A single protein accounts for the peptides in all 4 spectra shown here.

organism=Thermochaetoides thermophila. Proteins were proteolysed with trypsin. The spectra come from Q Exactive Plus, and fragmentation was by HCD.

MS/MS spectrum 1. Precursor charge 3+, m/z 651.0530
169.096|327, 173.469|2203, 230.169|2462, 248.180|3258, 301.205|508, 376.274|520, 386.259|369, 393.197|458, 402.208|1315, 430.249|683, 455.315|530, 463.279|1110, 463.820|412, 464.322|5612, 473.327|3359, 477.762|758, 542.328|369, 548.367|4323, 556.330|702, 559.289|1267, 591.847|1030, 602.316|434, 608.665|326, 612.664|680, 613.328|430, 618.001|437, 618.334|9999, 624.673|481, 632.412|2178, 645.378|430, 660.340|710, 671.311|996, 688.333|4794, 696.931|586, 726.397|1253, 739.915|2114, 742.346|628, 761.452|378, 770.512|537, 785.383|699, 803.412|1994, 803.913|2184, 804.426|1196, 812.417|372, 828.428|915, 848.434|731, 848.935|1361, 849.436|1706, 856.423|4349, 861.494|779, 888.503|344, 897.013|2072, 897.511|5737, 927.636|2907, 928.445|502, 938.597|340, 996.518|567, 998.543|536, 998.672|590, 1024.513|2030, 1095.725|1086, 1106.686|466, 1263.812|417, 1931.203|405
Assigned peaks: 376.274 = y1 +K[TMT6plex] | 473.327 = y2 +P | 927.636 = y4 +PK[TMT6plex] | 464.322 = y4++ | 998.672 = y5 +A | 1095.725 = y6 +P | 548.367 = y6++ | 1263.812 = y8 +PA | 632.412 = y8++ | 696.931 = y9++ +E | 761.452 = y10++ +E | 301.205 = b1 +[TMT6plex]-A | 430.249 = b2 +E | 559.289 = b3 +E | 688.333 = b4 +E | 785.383 = b5 +P | 856.423 = b6 +A | 1024.513 = b8 +PA | 739.915 = b10++ +PK[TMT6plex] | 455.315 = y2-H2O | 660.340 = a4 | 828.428 = a6 | 996.518 = a8 | 645.378 = p-NH3+++ | 169.096 = PA internal | 230.169 = whole tag
Putative peptide: [TMT6plex]-AEEEPAPAPK[TMT6plex]PK[TMT6plex]
Probability correct: 99%

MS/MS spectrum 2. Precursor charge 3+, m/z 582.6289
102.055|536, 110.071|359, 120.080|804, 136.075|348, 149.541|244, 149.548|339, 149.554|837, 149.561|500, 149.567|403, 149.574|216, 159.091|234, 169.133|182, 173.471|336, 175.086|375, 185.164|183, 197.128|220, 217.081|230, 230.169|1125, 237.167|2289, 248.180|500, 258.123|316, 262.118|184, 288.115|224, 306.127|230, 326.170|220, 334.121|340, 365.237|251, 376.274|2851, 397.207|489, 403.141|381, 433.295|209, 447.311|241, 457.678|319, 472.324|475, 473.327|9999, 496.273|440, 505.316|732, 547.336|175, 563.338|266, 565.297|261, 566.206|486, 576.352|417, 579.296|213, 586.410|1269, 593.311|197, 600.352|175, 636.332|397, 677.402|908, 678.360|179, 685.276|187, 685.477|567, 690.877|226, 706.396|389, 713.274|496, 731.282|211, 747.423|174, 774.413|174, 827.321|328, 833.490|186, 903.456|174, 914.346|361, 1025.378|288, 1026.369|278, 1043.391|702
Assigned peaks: 376.274 = y1 +K[TMT6plex] | 473.327 = y2 +P | 237.167 = y2++ | 586.410 = y3 +L | 685.477 = y4 +V | 334.121 = b2 +WM[Oxidation] | 731.282 = b5 +SYF | 403.141 = b3-H2O | 566.206 = b4-H2O | 713.274 = b5-H2O | 827.321 = b6-H2O | 914.346 = b7-H2O | 1043.391 = b8-H2O | 306.127 = a2 | 217.081 = SE internal | 262.118 = FN internal | 102.055 = immonium E | 120.080 = immonium F | 136.075 = immonium Y | 159.091 = immonium W | 230.169 = whole tag
Putative peptide: WM[Oxidation]SYFNSEVLPK[TMT6plex]
Probability correct: 95%

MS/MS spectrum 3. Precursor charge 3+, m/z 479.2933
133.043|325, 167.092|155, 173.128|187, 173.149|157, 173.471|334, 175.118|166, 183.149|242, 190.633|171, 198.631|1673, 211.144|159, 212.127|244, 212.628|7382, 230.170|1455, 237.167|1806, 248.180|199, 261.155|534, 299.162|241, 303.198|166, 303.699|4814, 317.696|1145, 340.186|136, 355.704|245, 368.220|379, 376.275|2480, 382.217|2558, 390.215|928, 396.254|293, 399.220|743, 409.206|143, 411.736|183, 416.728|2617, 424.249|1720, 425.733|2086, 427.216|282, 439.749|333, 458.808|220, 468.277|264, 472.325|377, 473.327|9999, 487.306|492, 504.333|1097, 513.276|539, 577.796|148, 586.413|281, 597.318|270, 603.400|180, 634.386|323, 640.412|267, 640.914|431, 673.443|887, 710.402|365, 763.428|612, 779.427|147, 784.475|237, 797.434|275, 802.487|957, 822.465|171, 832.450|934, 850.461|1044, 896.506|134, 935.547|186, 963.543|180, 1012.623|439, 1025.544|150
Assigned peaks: 376.275 = y1 +K[TMT6plex] | 473.327 = y2 +P | 237.167 = y2++ | 586.413 = y3 +L | 673.443 = y4 +S | 802.487 = y5 +E | 1012.623 = y7 +PL | 424.249 = b1 +[TMT6plex]-H[Carbamidomethyl] | 212.628 = b1++ | 261.155 = b2++ +P | 634.386 = b3 +L | 317.696 = b3++ | 763.428 = b4 +E | 382.217 = b4++ | 850.461 = b5 +S | 425.733 = b5++ | 963.543 = b6 +L | 784.475 = y5-H2O | 832.450 = b5-H2O | 416.728 = b5-H2O++ | 396.254 = a1 | 822.465 = a5 | 935.547 = a6 | 183.149 = PL-CO internal | 211.144 = PL internal | 340.186 = PLE internal | 427.216 = PLES internal | 230.170 = whole tag
Putative peptide: [TMT6plex]-H[Carbamidomethyl]PLESLPK[TMT6plex]
Probability correct: 90%

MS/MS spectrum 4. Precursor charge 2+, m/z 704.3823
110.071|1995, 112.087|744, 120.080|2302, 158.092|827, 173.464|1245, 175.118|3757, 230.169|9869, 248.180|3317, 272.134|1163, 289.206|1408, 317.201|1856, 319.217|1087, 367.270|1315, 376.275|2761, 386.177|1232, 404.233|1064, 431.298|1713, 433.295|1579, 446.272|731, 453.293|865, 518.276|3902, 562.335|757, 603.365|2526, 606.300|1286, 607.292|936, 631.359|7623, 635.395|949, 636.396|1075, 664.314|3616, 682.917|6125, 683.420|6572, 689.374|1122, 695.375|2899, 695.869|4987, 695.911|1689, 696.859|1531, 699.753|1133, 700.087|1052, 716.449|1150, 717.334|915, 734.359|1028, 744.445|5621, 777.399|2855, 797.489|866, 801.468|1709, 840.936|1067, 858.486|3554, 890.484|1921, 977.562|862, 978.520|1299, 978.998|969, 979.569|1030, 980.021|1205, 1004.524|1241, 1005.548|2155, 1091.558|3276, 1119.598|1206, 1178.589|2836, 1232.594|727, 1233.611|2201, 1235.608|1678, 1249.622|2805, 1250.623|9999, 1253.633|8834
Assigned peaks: 175.118 = y1 +R | 607.292 = y5 | 664.314 = y6 +G | 777.399 = y7 +I | 890.484 = y8 +L | 1004.524 = y9 +N | 1091.558 = y10 +S | 317.201 = b1 +[TMT6plex]-S | 404.233 = b2 +S | 518.276 = b3 +N | 631.359 = b4 +L | 744.445 = b5 +I | 801.468 = b6 +G | 858.486 = b7 +G | 1005.548 = b8 +F | 1119.598 = b9 +N | 158.092 = y1-NH3 | 272.134 = y2-NH3 | 386.177 = y3-NH3 | 289.206 = a1 | 603.365 = a4 | 716.449 = a5 | 977.562 = a8 | 695.375 = p-H2O++ | 695.869 = p-NH3++ | 112.087 = immonium R-NH3 | 120.080 = immonium F | 230.169 = whole tag
Putative peptide: [TMT6plex]-SSNLIGGFNNR
Probability correct: 99%

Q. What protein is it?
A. Elongation factor 1-gamma-like protein (CTHT_0067860, G0SGX0, Chaetomium thermophilum).

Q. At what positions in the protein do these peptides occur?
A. WMSYFNSEVLPK (96-107), AEEEPAPAPKPK (243-254), HPLESLPK (255-262), SSNLIGGFNNR (314-324).

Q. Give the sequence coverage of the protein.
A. They cover 10% of the protein, 43 of its 413 residues.